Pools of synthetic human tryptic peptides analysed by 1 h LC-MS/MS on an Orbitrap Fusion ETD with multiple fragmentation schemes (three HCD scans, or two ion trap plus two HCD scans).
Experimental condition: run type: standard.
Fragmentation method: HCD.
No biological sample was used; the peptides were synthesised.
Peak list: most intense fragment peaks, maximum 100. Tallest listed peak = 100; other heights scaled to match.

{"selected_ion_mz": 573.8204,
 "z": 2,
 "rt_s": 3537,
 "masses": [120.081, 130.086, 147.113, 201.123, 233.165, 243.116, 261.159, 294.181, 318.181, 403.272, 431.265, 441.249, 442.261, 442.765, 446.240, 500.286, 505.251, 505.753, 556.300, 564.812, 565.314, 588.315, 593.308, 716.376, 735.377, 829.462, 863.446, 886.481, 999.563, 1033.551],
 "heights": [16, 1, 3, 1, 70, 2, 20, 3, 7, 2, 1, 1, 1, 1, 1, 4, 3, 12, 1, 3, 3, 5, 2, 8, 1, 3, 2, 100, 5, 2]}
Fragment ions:
m/z 147.113: y1 +K
m/z 294.181: y2 +F
m/z 441.249: y3 +F
m/z 588.315: y4 +F
m/z 716.376: y5 +Q
m/z 829.462: y6 +L
m/z 886.481: y7 +G
m/z 999.563: y8 +I
m/z 500.286: y8 2+
m/z 261.159: b2 +FI
m/z 318.181: b3 +G
m/z 431.265: b4 +L
m/z 130.086: y1-NH3
m/z 233.165: a2
m/z 403.272: a4
m/z 564.812: precursor-H2O 2+
m/z 446.240: internal GLQF
m/z 120.081: Imm-F
m/z 565.314: precursor-H2O 2+ M+1
Sequence: FIGLQFFFK (near certain)
Mods: none; Formula: C61H83N11O11; Monoisotopic mass: 1145.6274 Da; Precursor mass error: -1.0 ppm; Matched intensity: 90%; Cleavages seen: 8 of 8